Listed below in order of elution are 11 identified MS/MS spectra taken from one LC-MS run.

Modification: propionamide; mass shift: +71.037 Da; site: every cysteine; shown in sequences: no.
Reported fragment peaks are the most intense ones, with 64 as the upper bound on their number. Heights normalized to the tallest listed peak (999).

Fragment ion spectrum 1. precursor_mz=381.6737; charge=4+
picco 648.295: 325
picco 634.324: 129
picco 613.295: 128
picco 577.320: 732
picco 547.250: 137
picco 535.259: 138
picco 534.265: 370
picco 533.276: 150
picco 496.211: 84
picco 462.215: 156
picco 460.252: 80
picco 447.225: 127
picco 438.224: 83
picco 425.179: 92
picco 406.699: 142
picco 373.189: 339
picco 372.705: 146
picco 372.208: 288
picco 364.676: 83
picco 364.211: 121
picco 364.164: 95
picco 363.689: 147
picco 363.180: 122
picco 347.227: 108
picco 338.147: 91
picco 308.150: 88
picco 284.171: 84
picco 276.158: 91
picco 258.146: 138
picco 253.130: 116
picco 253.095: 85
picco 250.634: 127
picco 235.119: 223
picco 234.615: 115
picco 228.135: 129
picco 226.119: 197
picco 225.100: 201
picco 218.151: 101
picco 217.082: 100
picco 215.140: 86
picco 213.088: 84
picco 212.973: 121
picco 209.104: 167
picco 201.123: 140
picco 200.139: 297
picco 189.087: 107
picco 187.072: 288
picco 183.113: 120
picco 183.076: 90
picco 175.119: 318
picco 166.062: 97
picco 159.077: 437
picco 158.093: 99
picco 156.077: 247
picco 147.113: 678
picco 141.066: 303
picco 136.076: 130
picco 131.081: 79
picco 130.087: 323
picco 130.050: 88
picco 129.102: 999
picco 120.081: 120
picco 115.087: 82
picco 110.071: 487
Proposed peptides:
1. SAHEASEAQHAEEK, high, 99%
Mods: none
Calculated monoisotopic mass: 1522.6648 Da
Error: +0.6 ppm
Explained intensity: 35%
Neutral mass: 1522.666 Da
Peak labels: [(147.113, "y1"), (276.158, "y2"), (613.295, "y5"), (406.699, "y7^2+"), (159.077, "b2"), (425.179, "b4"), (496.211, "b5"), (129.102, "y1-H2O"), (130.087, "y1-NH3"), (258.146, "y2-H2O"), (462.215, "y8-H2O^2+"), (141.066, "b2-H2O"), (131.081, "a2"), (338.147, "internal-AHE"), (110.071, "imm(H)")]

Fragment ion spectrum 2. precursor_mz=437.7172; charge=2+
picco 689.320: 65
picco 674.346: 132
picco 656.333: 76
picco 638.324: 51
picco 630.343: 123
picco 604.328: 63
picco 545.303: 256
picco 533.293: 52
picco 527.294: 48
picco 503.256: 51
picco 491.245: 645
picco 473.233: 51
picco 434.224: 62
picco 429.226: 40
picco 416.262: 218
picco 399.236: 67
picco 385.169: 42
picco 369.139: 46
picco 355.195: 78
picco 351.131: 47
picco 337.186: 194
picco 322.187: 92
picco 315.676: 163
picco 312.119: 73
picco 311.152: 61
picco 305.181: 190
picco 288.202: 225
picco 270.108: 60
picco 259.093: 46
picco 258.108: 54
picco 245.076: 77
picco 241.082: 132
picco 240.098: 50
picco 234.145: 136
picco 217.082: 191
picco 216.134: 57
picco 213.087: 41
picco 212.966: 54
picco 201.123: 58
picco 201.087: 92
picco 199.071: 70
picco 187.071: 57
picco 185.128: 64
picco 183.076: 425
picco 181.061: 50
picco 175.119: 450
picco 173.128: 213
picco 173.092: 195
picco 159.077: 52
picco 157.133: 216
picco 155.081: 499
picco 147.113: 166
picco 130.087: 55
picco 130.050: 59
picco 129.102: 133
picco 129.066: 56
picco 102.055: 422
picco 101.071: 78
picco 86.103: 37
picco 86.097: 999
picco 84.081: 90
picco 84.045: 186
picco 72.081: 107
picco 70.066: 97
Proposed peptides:
1. EAEEQLR, high, 99%
Mods: none
Calculated monoisotopic mass: 873.4192 Da
Error: +0.7 ppm
Explained intensity: 47%
Neutral mass: 873.420 Da
Peak labels: [(175.119, "y1"), (288.202, "y2"), (416.262, "y3"), (545.303, "y4"), (674.346, "y5"), (201.087, "b2"), (399.236, "y3-NH3"), (527.294, "y4-H2O"), (656.333, "y5-H2O"), (183.076, "b2-H2O"), (312.119, "b3-H2O"), (102.055, "a1"), (173.092, "a2"), (240.098, "internal-EQ-H2O"), (241.082, "internal-EE-H2O"), (258.108, "internal-EQ"), (259.093, "internal-EE"), (84.045, "imm(E-H2O)"), (86.097, "imm(L/I)"), (101.071, "imm(Q)")]

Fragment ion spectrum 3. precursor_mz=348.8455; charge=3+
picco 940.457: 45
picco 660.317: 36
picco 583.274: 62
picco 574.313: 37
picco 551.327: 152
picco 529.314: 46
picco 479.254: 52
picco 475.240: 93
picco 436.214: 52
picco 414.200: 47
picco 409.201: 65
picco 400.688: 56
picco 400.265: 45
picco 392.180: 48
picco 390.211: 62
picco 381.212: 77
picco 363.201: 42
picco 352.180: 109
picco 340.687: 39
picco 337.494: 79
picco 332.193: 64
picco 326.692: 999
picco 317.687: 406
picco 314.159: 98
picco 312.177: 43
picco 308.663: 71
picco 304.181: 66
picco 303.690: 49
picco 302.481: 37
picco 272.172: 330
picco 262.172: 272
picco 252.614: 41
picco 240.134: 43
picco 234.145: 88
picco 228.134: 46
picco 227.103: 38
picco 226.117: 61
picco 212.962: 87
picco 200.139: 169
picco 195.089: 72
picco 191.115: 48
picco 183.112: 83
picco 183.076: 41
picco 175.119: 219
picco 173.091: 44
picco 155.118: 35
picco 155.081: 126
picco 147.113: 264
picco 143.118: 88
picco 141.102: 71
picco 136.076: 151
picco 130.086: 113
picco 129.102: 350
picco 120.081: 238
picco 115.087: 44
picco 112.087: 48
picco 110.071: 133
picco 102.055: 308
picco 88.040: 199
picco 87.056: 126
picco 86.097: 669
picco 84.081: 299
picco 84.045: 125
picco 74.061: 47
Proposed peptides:
1. NINSHFANK, high, 99%
Mods: none
Calculated monoisotopic mass: 1043.5148 Da
Error: -0.2 ppm
Explained intensity: 35%
Neutral mass: 1043.515 Da
Peak labels: [(147.113, "y1"), (74.061, "y1^2+"), (332.193, "y3"), (240.134, "y4^2+"), (308.663, "y5^2+"), (352.180, "y6^2+"), (409.201, "y7^2+"), (228.134, "b2"), (129.102, "y1-H2O"), (130.086, "y1-NH3"), (400.688, "y7-NH3^2+"), (87.056, "a1"), (200.139, "a2"), (84.081, "imm(K-NH3)"), (86.097, "imm(L/I)"), (110.071, "imm(H)"), (120.081, "imm(F)")]

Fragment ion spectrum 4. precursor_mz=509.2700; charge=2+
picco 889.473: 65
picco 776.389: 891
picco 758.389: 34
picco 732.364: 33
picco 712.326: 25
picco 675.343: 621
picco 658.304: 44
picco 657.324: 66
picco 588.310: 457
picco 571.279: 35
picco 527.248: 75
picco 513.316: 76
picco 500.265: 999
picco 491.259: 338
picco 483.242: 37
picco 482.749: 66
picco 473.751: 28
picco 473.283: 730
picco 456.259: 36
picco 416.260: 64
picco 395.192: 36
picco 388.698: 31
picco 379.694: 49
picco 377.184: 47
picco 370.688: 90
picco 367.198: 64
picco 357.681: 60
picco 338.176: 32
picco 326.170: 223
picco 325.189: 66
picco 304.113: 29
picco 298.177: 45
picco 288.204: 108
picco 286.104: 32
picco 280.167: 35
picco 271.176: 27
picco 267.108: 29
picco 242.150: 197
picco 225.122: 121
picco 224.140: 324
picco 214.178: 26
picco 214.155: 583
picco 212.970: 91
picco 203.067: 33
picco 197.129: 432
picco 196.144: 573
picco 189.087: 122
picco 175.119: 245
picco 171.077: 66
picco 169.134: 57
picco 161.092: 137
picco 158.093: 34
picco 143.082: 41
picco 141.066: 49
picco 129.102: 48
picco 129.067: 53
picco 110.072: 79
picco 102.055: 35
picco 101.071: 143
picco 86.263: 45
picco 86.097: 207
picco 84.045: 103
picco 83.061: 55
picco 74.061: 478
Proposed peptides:
1. QLTSDGQLR, high, 99%
Mods: none
Calculated monoisotopic mass: 1016.5251 Da
Error: +0.4 ppm
Explained intensity: 73%
Neutral mass: 1016.525 Da
Peak labels: [(175.119, "y1"), (288.204, "y2"), (416.260, "y3"), (473.283, "y4"), (588.310, "y5"), (675.343, "y6"), (338.176, "y6^2+"), (776.389, "y7"), (388.698, "y7^2+"), (889.473, "y8"), (242.150, "b2"), (158.093, "y1-NH3"), (271.176, "y2-NH3"), (456.259, "y4-NH3"), (571.279, "y5-NH3"), (379.694, "y7-H2O^2+"), (224.140, "b2-H2O"), (225.122, "b2-NH3"), (325.189, "b3-H2O"), (326.170, "b3-NH3"), (527.248, "b5-H2O"), (712.326, "b7-H2O"), (101.071, "a1"), (214.155, "a2"), (500.265, "p-H2O^2+"), (161.092, "internal-TS-CO"), (171.077, "internal-TS-H2O"), (189.087, "internal-TS"), (203.067, "internal-SD"), (286.104, "internal-TSD-H2O"), (304.113, "internal-TSD"), (74.061, "imm(T)"), (84.045, "imm(Q-NH3)"), (86.097, "imm(L/I)")]

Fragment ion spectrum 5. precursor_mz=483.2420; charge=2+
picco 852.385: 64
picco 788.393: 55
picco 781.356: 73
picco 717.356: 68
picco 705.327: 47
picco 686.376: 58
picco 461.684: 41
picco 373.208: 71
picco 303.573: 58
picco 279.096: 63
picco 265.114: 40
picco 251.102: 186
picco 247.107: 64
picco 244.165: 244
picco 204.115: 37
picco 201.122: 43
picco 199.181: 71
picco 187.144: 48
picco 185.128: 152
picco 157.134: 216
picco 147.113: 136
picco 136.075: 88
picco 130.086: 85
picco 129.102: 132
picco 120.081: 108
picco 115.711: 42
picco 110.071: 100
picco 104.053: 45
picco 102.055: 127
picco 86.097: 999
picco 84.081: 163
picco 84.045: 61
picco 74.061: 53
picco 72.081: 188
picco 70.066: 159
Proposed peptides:
1. LAENM[Oxidation]FPK, high, 99%
Mods: oxidation on M5
Calculated monoisotopic mass: 964.4688 Da
Error: +0.7 ppm
Explained intensity: 69%
Neutral mass: 964.469 Da
Peak labels: [(147.113, "y1"), (244.165, "y2"), (781.356, "y6"), (852.385, "y7"), (185.128, "b2"), (129.102, "y1-H2O"), (130.086, "y1-NH3"), (717.356, "y6-CH4SO"), (788.393, "y7-CH4SO"), (157.134, "a2"), (70.066, "imm(P)"), (84.045, "imm(E-H2O)"), (84.081, "imm(K-NH3)"), (86.097, "imm(L/I)"), (102.055, "imm(E)"), (104.053, "imm(M)"), (120.081, "imm(F)")]

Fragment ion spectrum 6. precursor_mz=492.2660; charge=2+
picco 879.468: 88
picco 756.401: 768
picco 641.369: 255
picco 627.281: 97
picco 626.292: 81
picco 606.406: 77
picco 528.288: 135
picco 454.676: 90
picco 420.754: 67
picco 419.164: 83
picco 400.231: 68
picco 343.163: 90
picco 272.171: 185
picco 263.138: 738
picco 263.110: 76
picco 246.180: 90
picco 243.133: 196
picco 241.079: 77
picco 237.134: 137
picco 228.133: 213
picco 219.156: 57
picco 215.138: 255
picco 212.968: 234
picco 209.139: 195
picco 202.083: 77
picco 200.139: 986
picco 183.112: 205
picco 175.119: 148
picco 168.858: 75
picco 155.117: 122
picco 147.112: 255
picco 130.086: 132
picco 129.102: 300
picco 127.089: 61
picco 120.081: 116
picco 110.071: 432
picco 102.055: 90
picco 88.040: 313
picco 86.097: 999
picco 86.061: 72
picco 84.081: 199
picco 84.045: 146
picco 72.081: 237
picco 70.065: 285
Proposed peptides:
1. NIDLQQPR, high, 99%
Mods: none
Calculated monoisotopic mass: 982.5196 Da
Error: -2.2 ppm
Explained intensity: 48%
Neutral mass: 982.517 Da
Peak labels: [(175.119, "y1"), (272.171, "y2"), (400.231, "y3"), (528.288, "y4"), (641.369, "y5"), (756.401, "y6"), (228.133, "b2"), (343.163, "b3"), (200.139, "a2"), (70.065, "imm(P)"), (84.045, "imm(Q-NH3)"), (86.097, "imm(L/I)"), (88.040, "imm(D)")]

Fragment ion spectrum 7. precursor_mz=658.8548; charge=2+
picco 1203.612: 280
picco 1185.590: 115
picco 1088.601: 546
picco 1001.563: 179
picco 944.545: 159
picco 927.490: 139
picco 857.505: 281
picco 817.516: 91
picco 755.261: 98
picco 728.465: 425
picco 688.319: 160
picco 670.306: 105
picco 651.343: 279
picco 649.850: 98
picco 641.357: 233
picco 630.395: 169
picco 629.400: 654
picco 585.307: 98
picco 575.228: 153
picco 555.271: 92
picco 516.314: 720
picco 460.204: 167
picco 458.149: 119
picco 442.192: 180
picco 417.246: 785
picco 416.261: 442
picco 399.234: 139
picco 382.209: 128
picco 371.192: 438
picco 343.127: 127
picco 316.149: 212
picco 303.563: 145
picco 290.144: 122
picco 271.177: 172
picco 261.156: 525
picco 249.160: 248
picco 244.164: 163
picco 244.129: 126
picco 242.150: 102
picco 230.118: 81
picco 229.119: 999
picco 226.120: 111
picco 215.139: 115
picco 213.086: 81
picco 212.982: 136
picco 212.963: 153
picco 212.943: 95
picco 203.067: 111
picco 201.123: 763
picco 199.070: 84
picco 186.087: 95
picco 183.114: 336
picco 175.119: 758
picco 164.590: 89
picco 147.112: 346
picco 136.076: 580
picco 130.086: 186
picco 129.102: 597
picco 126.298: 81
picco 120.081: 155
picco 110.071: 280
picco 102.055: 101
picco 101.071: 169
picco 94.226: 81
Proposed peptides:
1. IDSGSEVIVGVNK, high, 99%
Mods: none
Calculated monoisotopic mass: 1315.6983 Da
Error: -2.5 ppm
Explained intensity: 56%
Neutral mass: 1315.695 Da
Peak labels: [(147.112, "y1"), (261.156, "y2"), (417.246, "y4"), (516.314, "y5"), (629.400, "y6"), (728.465, "y7"), (857.505, "y8"), (944.545, "y9"), (1001.563, "y10"), (1088.601, "y11"), (1203.612, "y12"), (229.119, "b2"), (316.149, "b3"), (460.204, "b5"), (688.319, "b7"), (129.102, "y1-H2O"), (130.086, "y1-NH3"), (244.129, "y2-NH3"), (399.234, "y4-H2O"), (1185.590, "y12-H2O"), (442.192, "b5-H2O"), (670.306, "b7-H2O"), (201.123, "a2"), (649.850, "p-H2O^2+"), (203.067, "internal-DS"), (102.055, "imm(E)")]

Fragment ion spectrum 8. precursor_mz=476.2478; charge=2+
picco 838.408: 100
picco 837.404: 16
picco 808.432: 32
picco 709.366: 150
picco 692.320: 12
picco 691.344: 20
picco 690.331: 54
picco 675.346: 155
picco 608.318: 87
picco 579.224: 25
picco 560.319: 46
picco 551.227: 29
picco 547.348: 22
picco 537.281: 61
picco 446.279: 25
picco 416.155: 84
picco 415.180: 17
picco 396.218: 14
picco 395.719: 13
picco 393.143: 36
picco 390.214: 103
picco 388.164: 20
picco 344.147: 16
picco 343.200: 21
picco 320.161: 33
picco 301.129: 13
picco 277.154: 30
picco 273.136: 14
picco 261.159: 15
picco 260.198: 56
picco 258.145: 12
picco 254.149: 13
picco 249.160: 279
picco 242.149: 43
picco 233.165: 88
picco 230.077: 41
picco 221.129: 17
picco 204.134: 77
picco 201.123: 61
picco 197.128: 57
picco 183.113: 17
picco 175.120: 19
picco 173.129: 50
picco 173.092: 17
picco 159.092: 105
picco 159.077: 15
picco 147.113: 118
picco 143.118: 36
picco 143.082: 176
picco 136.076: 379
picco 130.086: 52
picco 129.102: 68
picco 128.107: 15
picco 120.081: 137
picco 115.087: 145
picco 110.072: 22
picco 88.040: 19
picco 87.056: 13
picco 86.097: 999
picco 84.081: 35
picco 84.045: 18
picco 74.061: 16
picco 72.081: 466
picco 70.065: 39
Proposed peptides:
1. LYDNWIK, fairly high, 90%
Mods: none
Calculated monoisotopic mass: 950.4862 Da
Error: -5.4 ppm
Explained intensity: 54%
Neutral mass: 950.481 Da
Peak labels: [(147.113, "y1"), (260.198, "y2"), (446.279, "y3"), (560.319, "y4"), (675.346, "y5"), (838.408, "y6"), (277.154, "b2"), (129.102, "y1-H2O"), (130.086, "y1-NH3"), (249.160, "a2"), (230.077, "internal-DN"), (273.136, "internal-NW-CO"), (301.129, "internal-NW"), (393.143, "internal-YDN"), (416.155, "internal-DNW"), (579.224, "internal-YDNW"), (84.081, "imm(K-NH3)"), (86.097, "imm(L/I)"), (87.056, "imm(N)"), (88.040, "imm(D)"), (136.076, "imm(Y)"), (159.092, "imm(W)")]
Further peaks fit a co-eluting peptide: AAVTAFWGK, 2+, precursor 475.76. Ions: b2 143.082, y2 204.134, b3 242.149, b4 343.200, y3 390.214, y4 537.281, y5 608.318, y6 709.366, y7 808.432

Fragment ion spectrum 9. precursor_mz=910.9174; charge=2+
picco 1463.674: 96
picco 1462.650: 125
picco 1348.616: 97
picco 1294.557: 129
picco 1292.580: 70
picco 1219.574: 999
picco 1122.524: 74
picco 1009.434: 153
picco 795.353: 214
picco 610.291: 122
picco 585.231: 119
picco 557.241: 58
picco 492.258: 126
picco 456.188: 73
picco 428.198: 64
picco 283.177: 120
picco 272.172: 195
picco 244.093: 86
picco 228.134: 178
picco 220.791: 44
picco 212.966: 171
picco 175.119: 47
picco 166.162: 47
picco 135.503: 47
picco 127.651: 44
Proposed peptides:
1. GIGMNEPLVDCEGYPR, high, 99%
Mods: only the fixed ones
Calculated monoisotopic mass: 1819.8233 Da
Error: -1.7 ppm
Explained intensity: 75%
Neutral mass: 1819.820 Da
Peak labels: [(175.119, "y1"), (272.172, "y2"), (492.258, "y4"), (795.353, "y6"), (1009.434, "y8"), (1122.524, "y9"), (1219.574, "y10"), (610.291, "y10^2+"), (1348.616, "y11"), (1462.650, "y12"), (228.134, "b3"), (456.188, "b5-NH3"), (585.231, "b6-NH3"), (244.093, "internal-NE")]

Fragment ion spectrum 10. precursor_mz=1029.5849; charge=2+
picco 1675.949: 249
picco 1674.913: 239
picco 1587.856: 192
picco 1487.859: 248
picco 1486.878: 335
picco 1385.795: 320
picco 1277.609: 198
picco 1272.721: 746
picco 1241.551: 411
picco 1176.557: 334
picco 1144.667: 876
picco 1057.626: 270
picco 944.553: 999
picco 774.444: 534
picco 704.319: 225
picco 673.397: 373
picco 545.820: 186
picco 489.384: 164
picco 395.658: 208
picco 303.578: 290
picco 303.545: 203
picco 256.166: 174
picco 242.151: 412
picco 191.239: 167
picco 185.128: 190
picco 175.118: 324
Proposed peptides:
1. AALQSTTLQSLGLTGGSAIIR, high, 99%
Mods: none
Calculated monoisotopic mass: 2057.1481 Da
Error: +3.5 ppm
Explained intensity: 65%
Neutral mass: 2057.155 Da
Peak labels: [(175.118, "y1"), (673.397, "y7"), (774.444, "y8"), (944.553, "y10"), (1057.626, "y11"), (1144.667, "y12"), (1272.721, "y13"), (1385.795, "y14"), (1486.878, "y15"), (1674.913, "y17"), (256.166, "b3"), (185.128, "internal-AL"), (242.151, "internal-LQ")]

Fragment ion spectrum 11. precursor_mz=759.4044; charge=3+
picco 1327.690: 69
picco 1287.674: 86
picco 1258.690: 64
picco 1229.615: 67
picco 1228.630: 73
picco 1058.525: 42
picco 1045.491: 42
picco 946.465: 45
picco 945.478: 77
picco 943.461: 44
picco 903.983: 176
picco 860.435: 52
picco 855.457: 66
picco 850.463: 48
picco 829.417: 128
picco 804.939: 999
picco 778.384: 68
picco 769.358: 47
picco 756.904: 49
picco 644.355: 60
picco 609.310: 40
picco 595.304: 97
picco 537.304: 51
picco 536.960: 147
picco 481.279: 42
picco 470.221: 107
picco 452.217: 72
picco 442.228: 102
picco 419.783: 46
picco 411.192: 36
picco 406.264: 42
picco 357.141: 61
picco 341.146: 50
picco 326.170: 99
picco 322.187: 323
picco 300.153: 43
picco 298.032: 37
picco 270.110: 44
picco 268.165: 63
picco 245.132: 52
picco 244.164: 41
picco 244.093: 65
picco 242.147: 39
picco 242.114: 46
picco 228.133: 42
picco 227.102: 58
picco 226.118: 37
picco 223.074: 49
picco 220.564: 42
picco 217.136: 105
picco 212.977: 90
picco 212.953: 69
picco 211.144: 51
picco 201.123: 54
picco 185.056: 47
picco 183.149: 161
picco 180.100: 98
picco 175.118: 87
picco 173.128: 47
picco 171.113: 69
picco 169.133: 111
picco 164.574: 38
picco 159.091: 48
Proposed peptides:
1. DSGPLPTPPGVSLLGEPPKDFR, fairly high, 90%
Mods: none
Calculated monoisotopic mass: 2275.1848 Da
Error: +2.9 ppm
Explained intensity: 53%
Neutral mass: 2275.191 Da
Peak labels: [(175.118, "y1"), (322.187, "y2"), (945.478, "y8"), (1258.690, "y11"), (804.939, "y15^2+"), (855.457, "y16^2+"), (903.983, "y17^2+"), (357.141, "b4"), (470.221, "b5"), (644.355, "y5-H2O"), (185.056, "b2-H2O"), (452.217, "b5-H2O"), (442.228, "a5"), (171.113, "internal-LG"), (173.128, "internal-SL-CO"), (183.149, "internal-PL-CO"), (201.123, "internal-SL"), (211.144, "internal-PL"), (227.102, "internal-EP"), (242.114, "internal-SGP"), (268.165, "internal-GPL"), (300.153, "internal-LGE")]

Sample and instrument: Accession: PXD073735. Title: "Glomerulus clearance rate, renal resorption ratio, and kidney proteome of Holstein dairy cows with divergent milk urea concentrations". The sample is from Bos taurus. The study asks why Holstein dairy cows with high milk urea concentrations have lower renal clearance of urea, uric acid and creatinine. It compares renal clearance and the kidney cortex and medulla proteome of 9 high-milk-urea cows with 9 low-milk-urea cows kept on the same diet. Experimental condition: strain: German Holstein; material: kidney cortex and medulla; medium: total mixed ration, 15% crude protein. Digestion was done with trypsin. MS instrument: Q Exactive HF.